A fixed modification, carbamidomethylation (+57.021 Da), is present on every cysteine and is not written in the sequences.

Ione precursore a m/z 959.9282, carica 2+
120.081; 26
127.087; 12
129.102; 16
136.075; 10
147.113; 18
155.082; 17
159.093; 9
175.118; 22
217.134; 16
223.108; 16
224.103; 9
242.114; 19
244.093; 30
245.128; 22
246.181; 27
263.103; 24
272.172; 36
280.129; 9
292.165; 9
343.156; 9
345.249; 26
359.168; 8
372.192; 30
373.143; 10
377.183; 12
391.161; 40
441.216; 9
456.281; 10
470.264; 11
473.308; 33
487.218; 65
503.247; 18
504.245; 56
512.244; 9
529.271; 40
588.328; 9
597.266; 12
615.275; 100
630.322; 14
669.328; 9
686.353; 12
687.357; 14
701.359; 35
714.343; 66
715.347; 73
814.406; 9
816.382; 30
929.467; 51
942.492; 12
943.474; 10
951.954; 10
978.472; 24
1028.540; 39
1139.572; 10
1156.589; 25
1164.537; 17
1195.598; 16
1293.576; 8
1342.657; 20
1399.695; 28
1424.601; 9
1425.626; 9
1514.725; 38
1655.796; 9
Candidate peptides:
#1 SYPFMEGEPEDDVYLK (highly likely)
Chemical formula: C87H123N17O30S | Theoretical neutral mass: 1917.8342 Da | Matched intensity: 10% | Cleavages seen: 5 of 15 | From protein: Large ribosomal subunit protein uL1m (MRPL1, A6QPQ5) | Residues: 74-89 | Protein's organism: Bos taurus | Stretches of unproven order: S1-F4, G7-E8, P9-L15
Identified fragments: imm(F) = 120.081 | y1-H2O = 129.102 | imm(Y) = 136.075 | y1 = 147.113 | a2 = 223.108 | y8 = 978.472 | y10 = 1164.537 | y11 = 1293.576 | y12 = 1424.601

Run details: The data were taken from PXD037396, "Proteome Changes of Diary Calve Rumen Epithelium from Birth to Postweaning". Sample source (organism): Bos taurus. Sample conditions: strain: Holstein; material: rumen epithelium. enzyme=trypsin. Precursors were fragmented using HCD; instrument: Q Exactive HF.